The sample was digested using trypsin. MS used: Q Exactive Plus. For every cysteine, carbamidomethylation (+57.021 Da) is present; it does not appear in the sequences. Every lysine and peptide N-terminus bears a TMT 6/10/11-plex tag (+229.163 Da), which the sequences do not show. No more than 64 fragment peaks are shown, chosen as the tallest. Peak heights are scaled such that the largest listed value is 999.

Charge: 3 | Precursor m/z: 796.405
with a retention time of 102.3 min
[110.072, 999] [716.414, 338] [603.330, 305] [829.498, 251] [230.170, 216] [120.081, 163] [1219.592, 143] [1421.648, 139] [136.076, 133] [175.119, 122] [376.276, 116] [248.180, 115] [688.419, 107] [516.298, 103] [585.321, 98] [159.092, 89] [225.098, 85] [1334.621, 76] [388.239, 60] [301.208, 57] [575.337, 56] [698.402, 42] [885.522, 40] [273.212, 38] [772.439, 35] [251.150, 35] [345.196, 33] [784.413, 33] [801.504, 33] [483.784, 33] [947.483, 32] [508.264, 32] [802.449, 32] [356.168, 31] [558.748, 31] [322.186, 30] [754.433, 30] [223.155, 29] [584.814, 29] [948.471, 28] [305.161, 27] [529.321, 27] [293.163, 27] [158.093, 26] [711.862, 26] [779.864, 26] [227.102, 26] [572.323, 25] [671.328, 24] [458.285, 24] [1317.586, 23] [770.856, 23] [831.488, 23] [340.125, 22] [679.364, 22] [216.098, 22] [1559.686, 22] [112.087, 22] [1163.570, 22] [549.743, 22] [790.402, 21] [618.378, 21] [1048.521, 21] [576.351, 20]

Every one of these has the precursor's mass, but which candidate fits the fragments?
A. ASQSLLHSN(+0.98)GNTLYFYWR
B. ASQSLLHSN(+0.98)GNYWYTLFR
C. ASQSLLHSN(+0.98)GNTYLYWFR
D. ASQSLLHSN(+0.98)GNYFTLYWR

Choose C, ASQSLLHSN(+0.98)GNTYLYWFR.

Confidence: 99%
Marked peaks:
mz,ion
175.119,y1
322.186,y2
508.264,y3
671.328,y4
784.413,y5
947.483,y6
1048.521,y7
1219.592,y9
1334.621,y10
1421.648,y11
779.864,y12++
301.208,b1
388.239,b2
516.298,b3
603.330,b4
716.414,b5
829.498,b6
483.784,b7++
584.814,b9++
158.093,y1-NH3
305.161,y2-NH3
1317.586,y10-NH3
770.856,y12-H2O++
585.321,b4-H2O
698.402,b5-H2O
711.862,b12-H2O++
273.212,a1
575.337,a4
688.419,a5
801.504,a6
790.402,prec-H2O+++
216.098,SQ internal
223.155,LH-CO internal
225.098,HS internal
251.150,LH internal
340.125,HSN(+0.98) internal
110.072,immonium H
112.087,immonium R-NH3
120.081,immonium F
136.076,immonium Y
159.092,immonium W
230.170,intact tag